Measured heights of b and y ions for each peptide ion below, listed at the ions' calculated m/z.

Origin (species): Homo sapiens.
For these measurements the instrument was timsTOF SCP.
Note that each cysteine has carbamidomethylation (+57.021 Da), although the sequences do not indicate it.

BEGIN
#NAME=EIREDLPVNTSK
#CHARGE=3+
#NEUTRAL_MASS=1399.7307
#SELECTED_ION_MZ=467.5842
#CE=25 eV
1. 323.182: 42.7 y6++
2. 335.193: 41.1 y3
3. 437.237: 75.1 y8++
4. 449.235: 63.2 y4
5. 548.304: 100.0 y5
6. 643.305: 65.4 b5
7. 645.357: 98.9 y6
8. 756.389: 52.4 b6
9. 758.441: 31.9 y7
10. 952.510: 42.2 b8
END

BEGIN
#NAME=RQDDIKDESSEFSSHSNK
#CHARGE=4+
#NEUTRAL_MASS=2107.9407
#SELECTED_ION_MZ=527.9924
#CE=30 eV
1. 330.159: 38.1 y6++
2. 348.188: 38.1 y3
3. 400.194: 26.4 b3
4. 403.693: 42.1 y7++
5. 436.217: 62.3 b7++
6. 485.247: 20.5 y4
7. 511.731: 39.2 y9++
8. 515.221: 100.0 b4
9. 555.247: 40.3 y10++
10. 572.279: 12.8 y5
11. 628.305: 47.2 b5
12. 652.292: 14.6 b11++
13. 659.311: 48.0 y6
14. 677.281: 31.5 y12++
15. 741.329: 33.3 y13++
16. 756.400: 26.7 b6
17. 806.379: 21.2 y7
18. 855.384: 33.7 y15++
19. 871.427: 3.7 b7
20. 881.387: 28.6 b15++
END

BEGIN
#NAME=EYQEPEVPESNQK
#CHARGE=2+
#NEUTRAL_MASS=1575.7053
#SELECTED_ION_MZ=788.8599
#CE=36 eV
1. 476.246: 53.6 y4
2. 550.214: 86.4 b4
3. 702.342: 57.3 y6
4. 776.310: 42.7 b6
5. 875.378: 100.0 b7
6. 930.453: 58.2 y8
7. 1027.505: 78.2 y9
8. 1156.548: 39.1 y10
END

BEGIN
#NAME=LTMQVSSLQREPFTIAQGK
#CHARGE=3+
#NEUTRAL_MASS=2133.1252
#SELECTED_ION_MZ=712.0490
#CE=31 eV
1. 346.180: 36.2 b3
2. 403.230: 57.7 y4
3. 474.238: 50.0 b4
4. 573.307: 76.0 b5
5. 573.817: 38.6 y10++
6. 617.362: 41.5 y6
7. 637.332: 9.4 b11++
8. 637.846: 38.2 y11++
9. 660.339: 22.4 b6
10. 685.858: 48.8 b12++
11. 694.388: 42.3 y12++
12. 737.904: 39.4 y13++
13. 747.371: 17.5 b7
14. 764.430: 3.7 y7
15. 781.420: 100.0 y14++
16. 809.917: 30.9 b14++
17. 830.954: 84.1 y15++
18. 861.483: 21.9 y8
19. 894.984: 47.1 y16++
20. 960.504: 37.0 y17++
21. 1011.028: 50.4 y18++
END

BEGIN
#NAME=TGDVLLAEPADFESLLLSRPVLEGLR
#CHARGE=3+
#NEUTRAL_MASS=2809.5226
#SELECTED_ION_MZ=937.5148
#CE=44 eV
1. 274.103: 97.9 b3
2. 373.172: 82.7 b4
3. 486.256: 58.3 b5
4. 599.340: 71.9 b6
5. 939.573: 100.0 y8
6. 1006.562: 74.1 y18++
7. 1163.144: 54.0 y21++
8. 1219.686: 41.7 y22++
END

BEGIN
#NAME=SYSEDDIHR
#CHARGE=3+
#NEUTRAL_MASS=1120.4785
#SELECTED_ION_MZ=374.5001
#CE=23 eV
1. 312.178: 100.0 y2
2. 425.262: 85.7 y3
3. 540.289: 88.3 y4
4. 655.316: 94.8 y5
5. 784.358: 79.2 y6
END

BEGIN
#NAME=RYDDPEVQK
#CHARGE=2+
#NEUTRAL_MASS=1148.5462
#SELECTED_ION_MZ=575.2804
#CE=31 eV
1. 275.171: 41.0 y2
2. 374.240: 37.4 y3
3. 435.199: 21.6 b3
4. 503.282: 20.7 y4
5. 550.226: 100.0 b4
6. 600.335: 39.2 y5
7. 647.278: 15.2 b5
8. 715.362: 38.6 y6
9. 776.321: 61.1 b6
10. 830.389: 8.2 y7
11. 875.389: 45.6 b7
12. 1003.448: 26.1 b8
END

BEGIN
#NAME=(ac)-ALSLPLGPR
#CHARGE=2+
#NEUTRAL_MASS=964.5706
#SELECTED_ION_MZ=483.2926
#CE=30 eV
1. 314.171: 25.4 b3
2. 329.193: 63.4 y3
3. 442.277: 52.2 y4
4. 524.308: 45.5 b5
5. 539.330: 100.0 y5
6. 652.414: 61.6 y6
7. 739.446: 31.7 y7
END

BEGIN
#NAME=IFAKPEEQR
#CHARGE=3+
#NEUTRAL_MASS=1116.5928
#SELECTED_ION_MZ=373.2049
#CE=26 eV
1. 261.160: 49.4 b2
2. 303.178: 78.6 y2
3. 329.661: 88.0 y5++
4. 432.220: 11.2 y3
5. 561.263: 56.6 y4
6. 658.315: 100.0 y5
7. 786.410: 33.9 y6
8. 857.448: 20.6 y7
END